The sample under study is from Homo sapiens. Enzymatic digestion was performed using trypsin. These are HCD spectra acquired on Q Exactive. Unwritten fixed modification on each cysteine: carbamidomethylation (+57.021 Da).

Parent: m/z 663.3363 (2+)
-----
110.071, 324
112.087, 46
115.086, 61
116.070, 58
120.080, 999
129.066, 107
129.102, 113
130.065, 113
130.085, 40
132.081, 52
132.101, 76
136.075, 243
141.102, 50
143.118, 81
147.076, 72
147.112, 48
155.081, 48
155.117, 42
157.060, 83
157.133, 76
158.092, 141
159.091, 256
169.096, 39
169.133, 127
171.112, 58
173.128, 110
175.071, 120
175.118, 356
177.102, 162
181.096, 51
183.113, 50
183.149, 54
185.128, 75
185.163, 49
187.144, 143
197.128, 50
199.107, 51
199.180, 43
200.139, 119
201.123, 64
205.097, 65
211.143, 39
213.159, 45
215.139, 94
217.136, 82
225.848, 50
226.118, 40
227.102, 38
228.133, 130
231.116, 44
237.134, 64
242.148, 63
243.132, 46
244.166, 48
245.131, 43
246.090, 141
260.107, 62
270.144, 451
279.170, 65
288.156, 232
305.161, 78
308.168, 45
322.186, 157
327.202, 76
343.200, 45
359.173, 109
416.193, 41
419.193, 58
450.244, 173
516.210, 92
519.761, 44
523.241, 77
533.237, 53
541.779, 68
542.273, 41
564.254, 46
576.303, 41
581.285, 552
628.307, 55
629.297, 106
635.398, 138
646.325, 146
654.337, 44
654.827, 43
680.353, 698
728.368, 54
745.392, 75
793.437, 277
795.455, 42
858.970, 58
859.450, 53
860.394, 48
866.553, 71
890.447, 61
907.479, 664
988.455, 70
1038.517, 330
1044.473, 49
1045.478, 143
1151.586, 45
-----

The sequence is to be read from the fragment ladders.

The uncharged mass of the precursor at m/z 663.3363 (2+) is 1324.658 Da.

Reading from the C-terminal end, the y series starts at water plus a proton (19.018):
y1 175.118: +156.100 = R
y2 322.186: +147.068 = F
y3 450.244: +128.058 = Q
y4 581.285: +131.041 = M
y5 680.353: +99.068 = V
y6 793.437: +113.084 = L/I
y7 907.479: +114.042 = N
y8 1038.517: +131.038 = M
From the last y ion up to MH+: 287.15 = a gap that may be M + R (this step gives no order)

b-ion ladder, read starting at the N-terminus, from a single proton (1.007):
b2 175.071: +174.064 = maybe S + S
b3 288.156: +113.085 = L/I
b4 419.193: +131.037 = M
b5 533.237: +114.044 = N
b6 646.325: +113.088 = L/I
b7 745.392: +99.067 = V

These steps get as far as [174.064 Da]LMNLVMQFR, leaving the gaps open. Read L as L or I.

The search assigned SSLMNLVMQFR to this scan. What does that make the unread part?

- SS: calculated 174.064, observed 174.064
Whole peptide: calculated 1324.663 Da, measured 1324.658.

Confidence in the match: 0.99
Annotated peaks: y1+ = 175.118, y2+ = 322.186, y3+ = 450.244, y4+ = 581.285, y5+ = 680.353, y6+ = 793.437, y7+ = 907.479, y8+ = 1038.517, y8++ = 519.761, y9++ = 576.303, b2+ = 175.071, b3+ = 288.156, b4+ = 419.193, b5+ = 533.237, b6+ = 646.325, b7+ = 745.392, y1-NH3+ = 158.092, y2-NH3+ = 305.161, y4-NH3+ = 564.254, y7-NH3+ = 890.447, b2-H2O+ = 157.060, b3-H2O+ = 270.144, b5-NH3+ = 516.210, b6-H2O+ = 628.307, b6-NH3+ = 629.297, b7-NH3+ = 728.368, a2+ = 147.076, parent-H2O++ = 654.337, parent-NH3++ = 654.827, internal SL-CO = 173.128, internal SL-H2O = 183.113, internal LV-CO = 185.163, internal NL-CO = 200.139, internal SL = 201.123, internal LV = 213.159, internal LM-CO = 217.136, internal NL = 228.133, internal VM = 231.116, internal LM = 245.131, internal MN = 246.090, internal MQ = 260.107, internal NLV = 327.202, internal LMN = 359.173, imm. R-NH3 = 112.087, imm. F = 120.080